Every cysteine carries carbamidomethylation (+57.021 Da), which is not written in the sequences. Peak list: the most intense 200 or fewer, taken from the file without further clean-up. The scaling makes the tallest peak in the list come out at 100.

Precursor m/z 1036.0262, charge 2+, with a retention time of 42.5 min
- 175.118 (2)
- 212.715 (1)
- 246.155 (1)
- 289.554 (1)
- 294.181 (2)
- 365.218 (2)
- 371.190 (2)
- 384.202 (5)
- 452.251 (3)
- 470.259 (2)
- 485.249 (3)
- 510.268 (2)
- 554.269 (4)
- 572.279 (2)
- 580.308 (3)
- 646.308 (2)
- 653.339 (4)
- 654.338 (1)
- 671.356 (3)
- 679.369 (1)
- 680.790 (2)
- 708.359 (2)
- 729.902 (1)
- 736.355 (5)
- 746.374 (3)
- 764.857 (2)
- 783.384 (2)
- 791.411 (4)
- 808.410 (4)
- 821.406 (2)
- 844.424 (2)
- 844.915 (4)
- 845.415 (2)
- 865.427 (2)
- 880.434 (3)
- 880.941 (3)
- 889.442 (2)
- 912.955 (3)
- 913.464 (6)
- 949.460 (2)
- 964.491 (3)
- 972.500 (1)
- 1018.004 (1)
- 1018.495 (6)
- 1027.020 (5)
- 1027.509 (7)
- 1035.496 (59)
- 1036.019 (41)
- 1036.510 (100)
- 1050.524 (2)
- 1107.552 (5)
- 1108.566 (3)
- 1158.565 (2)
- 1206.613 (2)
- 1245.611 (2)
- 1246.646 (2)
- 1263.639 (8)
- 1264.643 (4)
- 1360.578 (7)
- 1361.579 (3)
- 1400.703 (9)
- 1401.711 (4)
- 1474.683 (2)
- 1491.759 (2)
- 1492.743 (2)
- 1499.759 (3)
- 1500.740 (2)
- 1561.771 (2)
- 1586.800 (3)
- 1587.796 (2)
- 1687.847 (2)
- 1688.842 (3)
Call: FVHTSVHGVGHSFVQSAFK
Confidence in the match: 99%
Theoretical neutral mass: 2070.0435 Da
Precursor error: -2.7 ppm
From protein: Phosphopentomutase (PGM2, Q96G03)
Location: 250-268
Order not shown by the fragments: F1-V2, F18-K19
Assignments: y2 (294.181), y3 (365.218), b3 (384.202), y4 (452.251), b4 (485.249), b5-H2O (554.269), b5 (572.279), y5 (580.308), b6-H2O (653.339), b6-H2O isotope (654.338), b6 (671.356), y6 (679.369), b14²⁺ (746.374), b7 (808.410), y16²⁺ (844.424), b16-H2O²⁺ (844.915), b16-H2O²⁺ isotope (845.415), b8 (865.427), b17-H2O²⁺ (880.434), b17-H2O²⁺ isotope (880.941), b17²⁺ (889.442), y17²⁺ (912.955), y8 (913.464), b9 (964.491), parent-H2O²⁺ (1027.020), parent-NH3²⁺ (1027.509), parent²⁺ (1036.019), y9 (1050.524), y10 (1107.552), b11 (1158.565), y11 (1206.613), b12 (1245.611), y12 (1263.639), y12 isotope (1264.643), y13 (1400.703), y13 isotope (1401.711), b14 (1491.759), y14 (1499.759), y15 (1586.800), y15 isotope (1587.796), y16 (1687.847), y16 isotope (1688.842)

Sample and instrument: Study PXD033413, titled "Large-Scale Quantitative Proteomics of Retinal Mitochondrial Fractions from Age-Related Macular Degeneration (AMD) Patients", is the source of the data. The material is from Homo sapiens. Sample conditions: material: retinal pigment epithelium, organelle-enriched fraction; clinical group: early AMD (Minnesota Grading System stage 2). The sample was digested using trypsin. Mass spectrometer: Orbitrap Fusion Lumos.